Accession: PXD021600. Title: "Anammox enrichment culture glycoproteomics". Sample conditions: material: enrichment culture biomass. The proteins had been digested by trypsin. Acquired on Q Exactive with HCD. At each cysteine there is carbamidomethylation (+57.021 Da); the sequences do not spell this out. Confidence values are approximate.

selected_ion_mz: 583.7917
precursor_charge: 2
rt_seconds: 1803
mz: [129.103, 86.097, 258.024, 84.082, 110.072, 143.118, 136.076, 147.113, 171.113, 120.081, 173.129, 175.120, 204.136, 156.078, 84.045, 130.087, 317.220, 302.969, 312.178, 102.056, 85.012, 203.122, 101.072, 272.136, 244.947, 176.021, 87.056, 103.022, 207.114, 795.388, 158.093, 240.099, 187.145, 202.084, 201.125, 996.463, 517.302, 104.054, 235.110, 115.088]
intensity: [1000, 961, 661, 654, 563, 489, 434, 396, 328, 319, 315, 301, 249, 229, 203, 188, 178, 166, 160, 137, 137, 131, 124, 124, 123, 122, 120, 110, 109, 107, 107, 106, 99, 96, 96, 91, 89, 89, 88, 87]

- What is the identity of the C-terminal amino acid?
  Lysine (K)

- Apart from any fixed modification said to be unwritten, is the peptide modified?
  None.

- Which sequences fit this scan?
  VASNYDAEIGK
Confidence in the match: almost certain
Other candidates: nothing close

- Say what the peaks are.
  147.11 = y_1+ +K, 204.14 = y_2+ +G, 317.22 = y_3+ +I, 517.30 = y_5+ +AE, 795.39 = y_7+ +YD, 996.46 = y_9+ +SN, 171.11 = b_2+ +VA, 129.10 = y_1-H2O+, 130.09 = y_1-NH3+, 143.12 = a_2+, 84.05 = imm. E-H2O, 84.08 = imm. K-NH3, 86.10 = imm. L/I, 87.06 = imm. N, 102.06 = imm. E, 136.08 = imm. Y

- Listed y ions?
  y1, y2, y3, y5, y7 and y9.

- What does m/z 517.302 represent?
  At m/z 517.302 the ion is y_5+, which denotes the last 5 residues (AEIGK), charge 1+.